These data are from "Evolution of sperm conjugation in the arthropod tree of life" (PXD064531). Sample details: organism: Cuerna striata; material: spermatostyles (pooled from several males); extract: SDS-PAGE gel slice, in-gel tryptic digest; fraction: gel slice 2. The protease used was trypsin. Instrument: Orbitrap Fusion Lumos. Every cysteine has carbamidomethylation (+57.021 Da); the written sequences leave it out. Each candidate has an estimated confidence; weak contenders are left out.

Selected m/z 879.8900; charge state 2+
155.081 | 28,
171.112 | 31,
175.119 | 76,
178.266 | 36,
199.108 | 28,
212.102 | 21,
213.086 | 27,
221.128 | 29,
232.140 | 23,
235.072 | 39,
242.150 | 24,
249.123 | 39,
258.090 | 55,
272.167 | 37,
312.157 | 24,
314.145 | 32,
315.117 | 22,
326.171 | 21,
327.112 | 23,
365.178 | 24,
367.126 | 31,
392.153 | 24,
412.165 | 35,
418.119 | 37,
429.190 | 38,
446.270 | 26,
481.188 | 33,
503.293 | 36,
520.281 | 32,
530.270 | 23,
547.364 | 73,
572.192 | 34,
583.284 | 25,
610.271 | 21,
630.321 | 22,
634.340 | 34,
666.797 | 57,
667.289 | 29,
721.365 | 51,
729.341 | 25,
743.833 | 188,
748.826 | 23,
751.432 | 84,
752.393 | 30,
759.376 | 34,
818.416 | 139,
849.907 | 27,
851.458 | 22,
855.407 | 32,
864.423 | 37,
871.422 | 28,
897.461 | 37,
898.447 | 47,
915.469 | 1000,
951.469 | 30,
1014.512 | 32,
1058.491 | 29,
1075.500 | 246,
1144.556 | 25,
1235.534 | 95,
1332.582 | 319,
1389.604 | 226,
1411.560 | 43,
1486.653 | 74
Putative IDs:
  ASNPGPCCPPSMGLTGR: 99%
Mods: only the fixed ones; Elemental formula: C70H115N23O24S3; Bonds covered: 12 of 16; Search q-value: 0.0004; Peptide ends: one end was not made by the enzyme; Order not fixed by the main ion series: A1-N3, S11-M12, L14-T15
Assignments: internal PG = 155.081; internal GL = 171.112; y1 = 175.119; internal NP = 212.102; y2 = 232.140; internal PC = 258.090; internal PGPC = 412.165; internal PCC = 418.119; y4 = 446.270; y5 = 503.293; internal PGPCC = 572.192; y12++ = 666.797; y7 = 721.365; y14++ = 743.833; y8 = 818.416; y9-H2O = 897.461; y9-NH3 = 898.447; y9 = 915.469; y10 = 1075.500; y11 = 1235.534; y12 = 1332.582; y13 = 1389.604; y14 = 1486.653